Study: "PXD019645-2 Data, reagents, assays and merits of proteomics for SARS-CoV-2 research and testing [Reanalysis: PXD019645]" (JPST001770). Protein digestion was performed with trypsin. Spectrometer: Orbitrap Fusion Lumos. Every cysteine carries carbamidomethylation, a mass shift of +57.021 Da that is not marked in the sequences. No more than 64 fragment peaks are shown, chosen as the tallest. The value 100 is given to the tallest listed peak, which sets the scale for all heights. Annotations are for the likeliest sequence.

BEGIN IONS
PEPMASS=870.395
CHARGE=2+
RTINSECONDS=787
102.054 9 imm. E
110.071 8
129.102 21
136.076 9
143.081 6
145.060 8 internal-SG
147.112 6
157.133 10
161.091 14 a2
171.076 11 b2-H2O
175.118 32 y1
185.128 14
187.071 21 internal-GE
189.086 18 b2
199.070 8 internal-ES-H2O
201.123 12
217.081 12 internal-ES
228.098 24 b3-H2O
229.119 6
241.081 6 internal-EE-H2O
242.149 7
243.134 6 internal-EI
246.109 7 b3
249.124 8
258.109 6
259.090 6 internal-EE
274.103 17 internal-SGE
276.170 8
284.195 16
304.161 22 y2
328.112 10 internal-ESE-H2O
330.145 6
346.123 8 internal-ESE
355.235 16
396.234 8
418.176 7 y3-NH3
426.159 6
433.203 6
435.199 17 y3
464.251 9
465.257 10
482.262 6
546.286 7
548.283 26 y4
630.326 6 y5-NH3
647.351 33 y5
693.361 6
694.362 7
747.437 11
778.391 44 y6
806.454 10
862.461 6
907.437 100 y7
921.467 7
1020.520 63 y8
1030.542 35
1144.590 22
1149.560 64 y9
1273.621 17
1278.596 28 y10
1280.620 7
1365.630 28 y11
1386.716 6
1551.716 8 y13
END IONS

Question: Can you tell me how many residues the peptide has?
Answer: The peptide is 15 residues long.

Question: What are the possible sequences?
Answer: TSGESEEIEMVIMER, probability 99%

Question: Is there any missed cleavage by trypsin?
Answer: There are none.